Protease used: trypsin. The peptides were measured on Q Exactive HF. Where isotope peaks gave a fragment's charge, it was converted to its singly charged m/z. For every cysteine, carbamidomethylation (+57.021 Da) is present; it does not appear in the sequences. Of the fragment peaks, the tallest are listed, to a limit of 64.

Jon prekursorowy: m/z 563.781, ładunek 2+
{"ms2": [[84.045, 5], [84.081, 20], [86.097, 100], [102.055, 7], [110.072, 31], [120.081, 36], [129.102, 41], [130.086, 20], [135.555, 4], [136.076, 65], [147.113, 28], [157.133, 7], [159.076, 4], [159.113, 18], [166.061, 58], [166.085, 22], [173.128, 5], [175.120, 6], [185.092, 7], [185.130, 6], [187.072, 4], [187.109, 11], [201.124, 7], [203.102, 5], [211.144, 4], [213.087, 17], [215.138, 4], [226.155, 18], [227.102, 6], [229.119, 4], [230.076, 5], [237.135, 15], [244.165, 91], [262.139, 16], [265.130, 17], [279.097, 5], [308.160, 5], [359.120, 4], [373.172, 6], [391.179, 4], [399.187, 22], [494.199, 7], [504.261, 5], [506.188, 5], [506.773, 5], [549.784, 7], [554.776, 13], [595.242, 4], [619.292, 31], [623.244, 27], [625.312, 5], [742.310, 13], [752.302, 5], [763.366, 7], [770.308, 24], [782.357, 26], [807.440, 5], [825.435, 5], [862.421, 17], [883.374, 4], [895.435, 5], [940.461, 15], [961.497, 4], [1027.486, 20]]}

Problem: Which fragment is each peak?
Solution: 86.097 is immonium L/I, 244.165 is y2, 166.061 is b1, 129.102 is y1-18, 120.081 is immonium F, 110.072 is immonium H, 147.113 is y1, 623.244 is b5, 770.308 is b6, 130.086 is y1-17, 84.081 is immonium K-17, 226.155 is y2-18, 265.130 is b2, 862.421 is y7, 237.135 is a2, 742.310 is a6, 554.776 is precursor-18^2, 102.055 is immonium E, 494.199 is b4, 506.188 is int. NDEF, 752.302 is b6-18, 84.045 is immonium E-18, 230.076 is int. ND, 211.144 is int. LP, 359.120 is int. NDE, 595.242 is a5, 961.497 is y8

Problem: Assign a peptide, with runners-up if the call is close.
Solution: (fo)-HVNDEFLPK, 0.85

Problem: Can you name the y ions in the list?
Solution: y1, y2, y7 and y8.

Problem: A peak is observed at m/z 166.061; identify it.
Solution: The ion at m/z 166.061 is b1, corresponding to the first residue (H), charge 1+.

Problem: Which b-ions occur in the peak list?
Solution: b1, b2, b4, b5 and b6.